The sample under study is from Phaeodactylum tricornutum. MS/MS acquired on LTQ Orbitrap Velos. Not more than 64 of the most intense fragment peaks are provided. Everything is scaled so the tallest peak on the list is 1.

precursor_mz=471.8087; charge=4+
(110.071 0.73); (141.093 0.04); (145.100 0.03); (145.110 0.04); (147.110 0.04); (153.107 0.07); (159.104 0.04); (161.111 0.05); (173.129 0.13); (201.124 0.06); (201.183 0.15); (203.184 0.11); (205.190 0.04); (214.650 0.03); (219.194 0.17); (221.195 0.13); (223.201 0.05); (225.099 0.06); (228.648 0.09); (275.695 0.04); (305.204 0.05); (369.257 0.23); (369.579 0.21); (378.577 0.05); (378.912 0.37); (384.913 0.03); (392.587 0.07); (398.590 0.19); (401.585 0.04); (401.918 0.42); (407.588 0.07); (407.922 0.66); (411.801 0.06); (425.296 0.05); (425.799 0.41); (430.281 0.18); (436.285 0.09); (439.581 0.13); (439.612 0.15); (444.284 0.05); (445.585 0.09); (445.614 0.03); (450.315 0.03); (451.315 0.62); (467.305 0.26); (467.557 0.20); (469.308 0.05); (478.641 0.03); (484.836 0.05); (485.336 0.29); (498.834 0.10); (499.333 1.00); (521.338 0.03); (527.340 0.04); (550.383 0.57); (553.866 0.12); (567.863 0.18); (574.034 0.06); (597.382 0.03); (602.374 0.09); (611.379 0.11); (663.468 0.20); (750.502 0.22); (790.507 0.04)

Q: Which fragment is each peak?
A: {"b3^2+": 499.333, "immonium H": 110.071, "b5^3+": 407.922, "y1": 451.315, "y2": 550.383, "b2^2+": 425.799, "b4^3+": 378.912, "precursor-18^4+": 467.305, "b1^2+": 369.257, "y4": 750.502, "y3": 663.468, "precursor-17^4+": 467.557, "b4^2+": 567.863, "internal-SL-28": 173.129, "b5^2+": 611.379, "b5-18^2+": 602.374, "internal-HS": 225.099, "internal-SL": 201.124, "y5^2+": 444.284, "y2^2+": 275.695, "b6^3+": 445.614, "b7^3+": 478.641}

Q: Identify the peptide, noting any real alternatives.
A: [iTRAQ8plex]-K[iTRAQ8plex]LFHSLVK[iTRAQ8plex], probability 99%

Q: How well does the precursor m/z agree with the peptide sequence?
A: The computed m/z is 471.8104; the error is therefore -3.6 ppm.

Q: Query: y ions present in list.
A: y1, y2, y3, y4 and y5.